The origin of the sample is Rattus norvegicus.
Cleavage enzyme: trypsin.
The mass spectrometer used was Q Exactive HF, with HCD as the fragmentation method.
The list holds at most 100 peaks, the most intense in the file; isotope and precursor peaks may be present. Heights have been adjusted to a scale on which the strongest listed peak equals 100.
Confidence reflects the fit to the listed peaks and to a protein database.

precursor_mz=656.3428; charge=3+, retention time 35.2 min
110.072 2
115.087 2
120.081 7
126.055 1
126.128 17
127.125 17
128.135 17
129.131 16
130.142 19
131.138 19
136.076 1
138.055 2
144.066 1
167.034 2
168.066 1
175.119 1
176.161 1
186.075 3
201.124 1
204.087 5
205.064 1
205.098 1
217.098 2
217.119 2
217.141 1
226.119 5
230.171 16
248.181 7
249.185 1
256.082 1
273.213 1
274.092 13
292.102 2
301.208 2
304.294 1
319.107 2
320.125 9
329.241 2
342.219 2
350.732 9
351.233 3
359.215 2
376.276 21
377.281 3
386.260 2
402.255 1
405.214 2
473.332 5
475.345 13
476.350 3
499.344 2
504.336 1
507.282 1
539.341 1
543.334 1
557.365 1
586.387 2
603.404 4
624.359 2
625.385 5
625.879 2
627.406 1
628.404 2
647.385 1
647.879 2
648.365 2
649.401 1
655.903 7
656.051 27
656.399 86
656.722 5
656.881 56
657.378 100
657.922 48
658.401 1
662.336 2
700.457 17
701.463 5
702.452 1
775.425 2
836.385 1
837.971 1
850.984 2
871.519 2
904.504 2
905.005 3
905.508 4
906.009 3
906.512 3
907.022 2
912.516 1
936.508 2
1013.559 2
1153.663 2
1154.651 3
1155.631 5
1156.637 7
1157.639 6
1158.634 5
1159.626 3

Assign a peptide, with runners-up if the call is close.
FGDLSSASAIM(ox)GNPQVK(tmt) - very high, 99%

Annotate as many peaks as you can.
120.081	imm. F
126.128	reporter
127.125	reporter
128.135	reporter
129.131	reporter
130.142	reporter
131.138	reporter
205.098	b2
230.171	tag ion
319.107	internal M(ox)GN
320.125	b3
342.219	y4-NH3^2
350.732	y4^2
351.233	y4^2 iso1
376.276	y1
377.281	y1 iso1
475.345	y2
476.350	y2 iso1
603.404	y3
700.457	y4
701.463	y4 iso1
836.385	b9
871.519	y6